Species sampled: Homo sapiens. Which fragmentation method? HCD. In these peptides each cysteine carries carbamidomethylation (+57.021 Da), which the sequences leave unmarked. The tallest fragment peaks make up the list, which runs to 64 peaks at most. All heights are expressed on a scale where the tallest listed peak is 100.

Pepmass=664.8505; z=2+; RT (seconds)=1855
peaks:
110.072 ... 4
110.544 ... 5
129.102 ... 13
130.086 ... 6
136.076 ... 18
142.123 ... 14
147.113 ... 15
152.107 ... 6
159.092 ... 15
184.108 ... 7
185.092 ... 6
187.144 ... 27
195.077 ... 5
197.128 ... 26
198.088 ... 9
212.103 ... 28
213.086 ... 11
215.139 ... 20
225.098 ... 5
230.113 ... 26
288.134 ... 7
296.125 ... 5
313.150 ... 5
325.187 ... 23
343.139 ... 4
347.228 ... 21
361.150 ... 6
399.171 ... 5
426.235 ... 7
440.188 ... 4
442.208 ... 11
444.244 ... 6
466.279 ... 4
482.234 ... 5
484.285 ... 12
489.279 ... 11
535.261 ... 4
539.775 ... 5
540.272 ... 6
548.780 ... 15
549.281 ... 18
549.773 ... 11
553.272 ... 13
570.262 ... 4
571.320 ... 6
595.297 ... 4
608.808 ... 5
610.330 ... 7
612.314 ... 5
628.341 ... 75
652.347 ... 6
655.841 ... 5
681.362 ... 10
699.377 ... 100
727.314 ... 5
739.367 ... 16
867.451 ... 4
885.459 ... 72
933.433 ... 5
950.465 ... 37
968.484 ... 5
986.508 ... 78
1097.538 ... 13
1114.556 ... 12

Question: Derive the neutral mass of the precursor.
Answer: Multiplying (m/z − 1.00728) by 2 gives a neutral mass of 1327.686 Da.

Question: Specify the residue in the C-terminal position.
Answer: Lysine (K).

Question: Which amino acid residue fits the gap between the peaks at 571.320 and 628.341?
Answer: A difference of 57.021 is observed; it matches glycine (G), residue mass 57.021.

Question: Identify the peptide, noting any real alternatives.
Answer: LTQTWAGSHSLK, probability 0.99

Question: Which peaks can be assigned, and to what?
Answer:
y7: 699.38
y9: 986.51
y6: 628.34
y8: 885.46
int TQ-H2O: 212.10
a2: 187.14
b2-H2O: 197.13
int TQ: 230.11
b3-H2O: 325.19
y3: 347.23
b2: 215.14
y10-NH3²⁺: 549.28
imm. W: 159.09
y10-H2O²⁺: 548.78
y1: 147.11
y10-NH3: 1097.54
y1-H2O: 129.10
y10: 1114.56
y4: 484.29
y7-H2O: 681.36
int TW: 288.13
b4-H2O: 426.24
y6-H2O: 610.33
b4: 444.24
y5: 571.32
y1-NH3: 130.09
y9-H2O: 968.48
int SH: 225.10
precursor-H2O²⁺: 655.84
b5-H2O: 612.31
y4-H2O: 466.28
imm. H: 110.07
b10²⁺: 535.26
y8-H2O: 867.45

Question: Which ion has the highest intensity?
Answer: m/z 699.377 is assigned as y7, that is, the last 7 residues (AGSHSLK), charge 1+.

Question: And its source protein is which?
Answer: HLA class I histocompatibility antigen, alpha chain E (HLA-E, P13747), residues 16 to 27.

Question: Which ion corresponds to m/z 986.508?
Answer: That peak, m/z 986.508, is y9: the last 9 residues (TWAGSHSLK), charge 1+.

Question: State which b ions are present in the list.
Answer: b2, b4 and b10.